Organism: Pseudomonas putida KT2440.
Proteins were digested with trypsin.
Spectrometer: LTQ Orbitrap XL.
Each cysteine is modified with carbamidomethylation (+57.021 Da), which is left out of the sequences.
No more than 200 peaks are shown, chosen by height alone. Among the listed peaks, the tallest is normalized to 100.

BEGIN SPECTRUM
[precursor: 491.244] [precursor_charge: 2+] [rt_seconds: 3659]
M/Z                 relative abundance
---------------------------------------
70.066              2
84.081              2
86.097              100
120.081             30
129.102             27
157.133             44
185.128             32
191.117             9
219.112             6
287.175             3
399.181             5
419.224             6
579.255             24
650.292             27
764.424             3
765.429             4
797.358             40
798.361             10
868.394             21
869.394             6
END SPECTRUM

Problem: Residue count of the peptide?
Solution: Length: 9 residues.

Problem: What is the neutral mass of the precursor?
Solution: 980.473 Da, obtained as 2 × (m/z − 1.00728).

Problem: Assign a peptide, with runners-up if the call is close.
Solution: IAFACGSQK - secure, 99%

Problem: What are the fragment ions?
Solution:
| m/z | ion |
|---|---|
| 86.097 | L/I immonium |
| 157.133 | a2 |
| 797.358 | y7 |
| 185.128 | b2 |
| 120.081 | F immonium |
| 650.292 | y6 |
| 129.102 | y1-H2O |
| 579.255 | y5 |
| 868.394 | y8 |
| 798.361 | y7 isotope |
| 191.117 | AF-CO internal |
| 219.112 | AF internal |
| 419.224 | y4 |
| 869.394 | y8 isotope |
| 399.181 | y7^2 |
| 84.081 | K-NH3 immonium |